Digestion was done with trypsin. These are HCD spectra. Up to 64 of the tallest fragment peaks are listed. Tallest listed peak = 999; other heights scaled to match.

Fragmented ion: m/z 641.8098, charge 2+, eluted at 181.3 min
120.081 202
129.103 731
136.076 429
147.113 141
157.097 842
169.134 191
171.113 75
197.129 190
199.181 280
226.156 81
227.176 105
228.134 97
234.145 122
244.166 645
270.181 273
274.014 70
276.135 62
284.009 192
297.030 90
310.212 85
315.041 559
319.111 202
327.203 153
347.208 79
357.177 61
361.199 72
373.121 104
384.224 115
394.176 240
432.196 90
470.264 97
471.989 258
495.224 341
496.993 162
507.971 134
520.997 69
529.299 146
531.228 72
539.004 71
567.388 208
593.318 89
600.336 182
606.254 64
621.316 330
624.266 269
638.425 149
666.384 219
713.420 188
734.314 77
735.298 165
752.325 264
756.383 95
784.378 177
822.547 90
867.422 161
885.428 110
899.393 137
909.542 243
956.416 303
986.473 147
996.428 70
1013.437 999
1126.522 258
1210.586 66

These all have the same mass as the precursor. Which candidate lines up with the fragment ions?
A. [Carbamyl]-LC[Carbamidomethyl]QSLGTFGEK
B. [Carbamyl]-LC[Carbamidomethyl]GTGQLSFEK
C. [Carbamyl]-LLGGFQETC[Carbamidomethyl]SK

(C)
Match counts for b and y ions: 3 for A, 3 for B and 14 for C.

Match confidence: very strong
Explained peaks:
147.113 y1
234.145 y2
394.176 y3
495.224 y4
624.266 y5
752.325 y6
899.393 y7
956.416 y8
1013.437 y9
1126.522 y10
157.097 b1
270.181 b2
327.203 b3
384.224 b4
606.254 y5-H2O
734.314 y6-H2O
735.298 y6-NH3
129.103 a1
171.113 internal LG
228.134 internal LGG
276.135 internal FQ
120.081 immonium F